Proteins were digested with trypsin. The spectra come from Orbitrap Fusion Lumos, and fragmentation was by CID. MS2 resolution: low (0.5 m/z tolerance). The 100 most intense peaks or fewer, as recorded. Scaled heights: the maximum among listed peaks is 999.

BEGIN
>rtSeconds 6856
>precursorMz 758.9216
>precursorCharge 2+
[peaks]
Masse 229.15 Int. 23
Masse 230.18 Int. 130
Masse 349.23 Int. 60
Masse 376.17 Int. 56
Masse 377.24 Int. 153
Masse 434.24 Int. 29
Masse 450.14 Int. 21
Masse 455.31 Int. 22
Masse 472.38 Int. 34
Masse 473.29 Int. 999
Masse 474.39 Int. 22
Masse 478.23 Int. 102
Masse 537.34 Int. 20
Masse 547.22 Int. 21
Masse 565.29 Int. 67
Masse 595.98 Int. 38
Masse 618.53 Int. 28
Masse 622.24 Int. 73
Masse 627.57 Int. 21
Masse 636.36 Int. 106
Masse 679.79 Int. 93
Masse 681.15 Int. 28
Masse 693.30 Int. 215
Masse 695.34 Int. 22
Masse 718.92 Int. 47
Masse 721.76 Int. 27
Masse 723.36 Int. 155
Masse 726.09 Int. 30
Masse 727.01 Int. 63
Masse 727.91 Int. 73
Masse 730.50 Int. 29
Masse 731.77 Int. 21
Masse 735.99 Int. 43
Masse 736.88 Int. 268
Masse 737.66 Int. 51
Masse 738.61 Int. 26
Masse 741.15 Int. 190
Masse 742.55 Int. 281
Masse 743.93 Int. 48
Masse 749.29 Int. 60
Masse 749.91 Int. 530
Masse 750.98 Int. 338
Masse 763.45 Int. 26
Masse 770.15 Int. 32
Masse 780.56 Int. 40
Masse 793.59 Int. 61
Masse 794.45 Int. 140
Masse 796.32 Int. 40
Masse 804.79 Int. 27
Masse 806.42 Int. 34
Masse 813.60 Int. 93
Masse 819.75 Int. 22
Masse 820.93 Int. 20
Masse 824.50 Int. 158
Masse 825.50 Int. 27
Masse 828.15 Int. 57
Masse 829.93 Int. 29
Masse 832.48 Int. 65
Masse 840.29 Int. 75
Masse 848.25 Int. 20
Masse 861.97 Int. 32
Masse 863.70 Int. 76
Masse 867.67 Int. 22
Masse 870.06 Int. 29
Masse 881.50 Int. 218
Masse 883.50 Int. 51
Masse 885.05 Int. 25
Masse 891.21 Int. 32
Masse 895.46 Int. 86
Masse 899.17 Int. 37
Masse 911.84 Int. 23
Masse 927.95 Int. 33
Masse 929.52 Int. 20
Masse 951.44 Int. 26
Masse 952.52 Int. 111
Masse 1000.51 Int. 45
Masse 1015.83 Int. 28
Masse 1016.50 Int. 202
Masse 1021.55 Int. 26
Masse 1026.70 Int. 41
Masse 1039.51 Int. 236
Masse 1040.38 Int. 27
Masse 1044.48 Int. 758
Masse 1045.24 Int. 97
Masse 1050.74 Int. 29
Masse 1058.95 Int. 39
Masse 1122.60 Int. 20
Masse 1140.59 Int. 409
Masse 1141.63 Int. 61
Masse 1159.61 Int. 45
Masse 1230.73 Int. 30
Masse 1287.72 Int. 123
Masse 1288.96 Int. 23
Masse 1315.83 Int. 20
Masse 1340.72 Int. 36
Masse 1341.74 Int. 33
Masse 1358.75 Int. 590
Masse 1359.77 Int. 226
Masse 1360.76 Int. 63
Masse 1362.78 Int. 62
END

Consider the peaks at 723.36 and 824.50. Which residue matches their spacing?
They sit 101.14 apart, and that matches threonine (T) (residue mass 101.05).

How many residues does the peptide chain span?
10 residues in total.

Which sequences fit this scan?
1. [TMT6plex]-FTSGTTGYPK[TMT6plex] 99%

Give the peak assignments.
y1	376.17
y2	473.29
y3	636.36
y4	693.30
y5	794.45
y6	895.46
y7	952.52
y8	1039.51
y9	1140.59
b1	377.24
b2	478.23
b3	565.29
b4	622.24
b5	723.36
b6	824.50
b7	881.50
b8	1044.48
y2-H2O	455.31
y8-H2O	1021.55
y9-H2O	1122.60
b3-H2O	547.22
b6-H2O	806.42
a1	349.23
a3	537.34
a5	695.34
a8	1016.50
prec-H2O 2+	749.91
y2 13C	474.39
b6 13C	825.50
y8 13C	1040.38

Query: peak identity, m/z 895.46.
mz=895.46; ion=y6; description=the last 6 residues (TTGYPK), charge 1+